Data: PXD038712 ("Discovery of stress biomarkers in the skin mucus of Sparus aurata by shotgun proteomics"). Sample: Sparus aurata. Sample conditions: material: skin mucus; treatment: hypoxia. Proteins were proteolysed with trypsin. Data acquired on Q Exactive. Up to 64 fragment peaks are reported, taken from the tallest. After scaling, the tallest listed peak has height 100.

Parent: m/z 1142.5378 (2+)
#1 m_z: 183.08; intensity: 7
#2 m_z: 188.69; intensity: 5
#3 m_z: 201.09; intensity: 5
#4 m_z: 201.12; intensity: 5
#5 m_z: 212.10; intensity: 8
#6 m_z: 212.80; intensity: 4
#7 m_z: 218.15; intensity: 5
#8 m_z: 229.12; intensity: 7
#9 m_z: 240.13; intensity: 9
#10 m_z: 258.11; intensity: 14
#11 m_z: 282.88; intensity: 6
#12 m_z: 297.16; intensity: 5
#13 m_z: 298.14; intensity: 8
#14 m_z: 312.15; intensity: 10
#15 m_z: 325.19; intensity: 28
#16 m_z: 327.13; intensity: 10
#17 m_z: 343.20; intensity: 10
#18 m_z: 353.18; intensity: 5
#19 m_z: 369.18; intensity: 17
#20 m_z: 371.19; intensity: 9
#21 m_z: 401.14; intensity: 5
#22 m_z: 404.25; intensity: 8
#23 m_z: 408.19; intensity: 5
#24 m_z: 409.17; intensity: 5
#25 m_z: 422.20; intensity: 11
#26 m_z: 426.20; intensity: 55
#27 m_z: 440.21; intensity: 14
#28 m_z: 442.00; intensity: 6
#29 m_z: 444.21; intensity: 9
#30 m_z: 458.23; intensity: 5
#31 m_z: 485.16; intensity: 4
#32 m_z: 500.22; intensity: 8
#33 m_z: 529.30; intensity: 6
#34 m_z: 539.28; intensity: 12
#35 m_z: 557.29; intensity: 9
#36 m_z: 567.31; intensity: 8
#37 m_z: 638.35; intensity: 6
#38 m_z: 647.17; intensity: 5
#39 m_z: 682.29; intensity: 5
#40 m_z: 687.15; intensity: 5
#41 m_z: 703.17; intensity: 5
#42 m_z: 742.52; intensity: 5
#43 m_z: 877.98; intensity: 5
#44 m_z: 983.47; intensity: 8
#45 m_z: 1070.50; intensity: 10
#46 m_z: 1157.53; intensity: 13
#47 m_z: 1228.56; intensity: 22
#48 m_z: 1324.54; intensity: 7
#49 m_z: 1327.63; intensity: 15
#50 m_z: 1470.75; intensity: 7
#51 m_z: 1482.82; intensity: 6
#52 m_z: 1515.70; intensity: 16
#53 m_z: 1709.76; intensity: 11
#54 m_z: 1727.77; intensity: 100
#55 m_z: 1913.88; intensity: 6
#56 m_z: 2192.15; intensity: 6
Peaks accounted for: [(218.15, "y2 +AK"), (404.25, "y4 +SV"), (567.31, "y5 +Y"), (638.35, "y6 +A"), (983.47, "y9 +SEE"), (1070.50, "y10 +S"), (1157.53, "y11 +S"), (1228.56, "y12 +A"), (1327.63, "y13 +V"), (1515.70, "y15 +GM"), (1727.77, "y17 +PD"), (1913.88, "y19 +SV"), (201.09, "b2 +EA"), (258.11, "b3 +G"), (371.19, "b4 +I"), (458.23, "b5 +S"), (557.29, "b6 +V"), (201.12, "y2-NH3"), (1709.76, "y17-H2O"), (183.08, "b2-H2O"), (353.18, "b4-H2O"), (440.21, "b5-H2O"), (539.28, "b6-H2O"), (343.20, "a4"), (529.30, "a6"), (312.15, "internal VPD"), (369.18, "internal VPDG"), (500.22, "internal PDGMV")]
Possible sequences:
1. EAGISVPDGMVASSSEEAYSVAK	0.99
PTMs: none
Mass error: +1.5 ppm
Explained intensity: 60%
Cleavages seen: 15 of 22
Measured neutral mass: 2283.061 Da